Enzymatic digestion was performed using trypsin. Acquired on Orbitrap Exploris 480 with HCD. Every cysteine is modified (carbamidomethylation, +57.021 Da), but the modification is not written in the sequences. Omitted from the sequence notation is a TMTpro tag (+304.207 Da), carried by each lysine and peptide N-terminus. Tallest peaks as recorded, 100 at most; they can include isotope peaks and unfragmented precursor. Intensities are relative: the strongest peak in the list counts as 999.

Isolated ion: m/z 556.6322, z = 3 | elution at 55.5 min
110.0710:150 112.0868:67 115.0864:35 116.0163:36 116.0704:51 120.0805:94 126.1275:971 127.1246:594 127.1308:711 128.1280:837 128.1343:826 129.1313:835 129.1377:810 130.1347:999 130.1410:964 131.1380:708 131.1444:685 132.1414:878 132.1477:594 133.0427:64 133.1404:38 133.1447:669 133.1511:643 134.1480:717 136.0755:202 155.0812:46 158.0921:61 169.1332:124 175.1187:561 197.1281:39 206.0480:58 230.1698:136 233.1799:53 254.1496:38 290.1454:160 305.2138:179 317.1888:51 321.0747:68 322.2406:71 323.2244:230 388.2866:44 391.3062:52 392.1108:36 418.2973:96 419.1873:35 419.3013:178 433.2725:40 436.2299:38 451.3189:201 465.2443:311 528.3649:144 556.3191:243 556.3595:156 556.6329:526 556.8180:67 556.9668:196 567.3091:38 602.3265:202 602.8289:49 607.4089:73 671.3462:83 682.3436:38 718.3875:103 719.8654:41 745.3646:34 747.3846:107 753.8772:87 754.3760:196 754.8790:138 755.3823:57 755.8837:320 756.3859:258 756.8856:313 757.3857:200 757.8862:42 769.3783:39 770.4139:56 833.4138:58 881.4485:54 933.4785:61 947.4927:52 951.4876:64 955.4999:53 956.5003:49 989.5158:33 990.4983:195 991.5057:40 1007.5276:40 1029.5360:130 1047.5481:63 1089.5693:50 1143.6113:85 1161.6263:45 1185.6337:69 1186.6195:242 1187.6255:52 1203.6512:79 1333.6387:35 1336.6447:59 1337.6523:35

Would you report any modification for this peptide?
No modification to report.

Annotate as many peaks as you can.
112.0868: Imm-R-NH3
126.1275: reporter
127.1246: reporter
127.1308: reporter
128.1280: reporter
128.1343: reporter
129.1313: reporter
129.1377: reporter
130.1347: reporter
130.1410: reporter
131.1380: reporter
131.1444: reporter
132.1414: reporter
132.1477: reporter
133.0427: Imm-C(cam)
133.1404: reporter
133.1447: reporter
133.1511: reporter
134.1480: reporter
136.0755: Imm-Y
158.0921: y1-NH3
175.1187: y1
254.1496: int. PVG
290.1454: y2
305.2138: intact tag
419.1873: y3
465.2443: b1
556.6329: parent 3+
556.9668: parent 3+ isotope
602.3265: y10 2+
602.8289: y10 2+ isotope
671.3462: y5-NH3
718.3875: b4
747.3846: b10 2+
770.4139: y6-NH3
881.4485: b5
933.4785: y7-NH3
989.5158: y8-H2O
990.4983: y8-NH3
991.5057: y8-NH3 isotope
1007.5276: y8
1089.5693: y9-NH3
1185.6337: y10-H2O
1186.6195: y10-NH3
1187.6255: y10-NH3 isotope
1203.6512: y10

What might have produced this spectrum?
CPVGYVLREDR
Estimated confidence: 99%

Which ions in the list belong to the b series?
b1, b4, b5 and b10.

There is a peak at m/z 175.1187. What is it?
The peak at m/z 175.1187 is y1: the last residue (R), charge 1+.

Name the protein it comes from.
Fibrillin-1 (FBN1, P35555), residues 2232 to 2242.